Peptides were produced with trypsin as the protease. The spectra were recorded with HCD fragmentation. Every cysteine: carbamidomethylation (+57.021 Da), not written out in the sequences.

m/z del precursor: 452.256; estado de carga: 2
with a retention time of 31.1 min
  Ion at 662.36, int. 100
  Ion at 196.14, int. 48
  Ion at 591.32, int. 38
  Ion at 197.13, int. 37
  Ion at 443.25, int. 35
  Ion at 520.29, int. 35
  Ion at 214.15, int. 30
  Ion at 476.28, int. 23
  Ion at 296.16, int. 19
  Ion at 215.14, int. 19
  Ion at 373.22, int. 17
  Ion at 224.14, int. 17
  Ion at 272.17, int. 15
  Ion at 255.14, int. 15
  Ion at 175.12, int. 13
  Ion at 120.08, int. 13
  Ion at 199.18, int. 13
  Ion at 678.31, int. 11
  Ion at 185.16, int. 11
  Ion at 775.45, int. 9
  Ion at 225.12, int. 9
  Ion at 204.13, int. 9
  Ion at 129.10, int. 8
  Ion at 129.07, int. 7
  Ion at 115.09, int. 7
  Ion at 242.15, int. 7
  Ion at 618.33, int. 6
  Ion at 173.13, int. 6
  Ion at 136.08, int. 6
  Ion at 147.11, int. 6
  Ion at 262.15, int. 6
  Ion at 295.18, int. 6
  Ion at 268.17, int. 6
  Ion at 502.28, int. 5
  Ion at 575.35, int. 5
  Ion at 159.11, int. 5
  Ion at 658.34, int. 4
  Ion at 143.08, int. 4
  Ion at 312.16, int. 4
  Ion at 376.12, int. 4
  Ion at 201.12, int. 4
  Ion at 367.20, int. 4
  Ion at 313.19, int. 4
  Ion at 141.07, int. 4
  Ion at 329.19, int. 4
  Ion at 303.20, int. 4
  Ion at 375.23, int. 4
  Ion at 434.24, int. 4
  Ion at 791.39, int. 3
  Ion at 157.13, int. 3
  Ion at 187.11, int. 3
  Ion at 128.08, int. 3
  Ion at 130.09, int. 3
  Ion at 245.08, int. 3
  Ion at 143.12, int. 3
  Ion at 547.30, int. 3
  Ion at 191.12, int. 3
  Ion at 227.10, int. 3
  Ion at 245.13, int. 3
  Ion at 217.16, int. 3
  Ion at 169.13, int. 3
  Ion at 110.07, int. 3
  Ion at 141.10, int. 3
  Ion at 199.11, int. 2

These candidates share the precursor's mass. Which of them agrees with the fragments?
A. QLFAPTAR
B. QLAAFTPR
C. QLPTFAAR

B fits best. Count of matched b and y ions: 4 for A, 9 for B and 4 for C.

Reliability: 0.99
Interpreted peaks:
115.09	AA-CO internal
120.08	imm(F)
143.08	AA internal
175.12	y1
199.11	TP internal
214.15	a2
224.14	b2-H2O
225.12	b2-NH3
242.15	b2
255.14	y2-NH3
272.17	y2
295.18	b3-H2O
296.16	b3-NH3
313.19	b3
367.20	b4-NH3
373.22	y3
443.25	p-H2O^2+
502.28	y4-H2O
520.29	y4
591.32	y5
662.36	y6
775.45	y7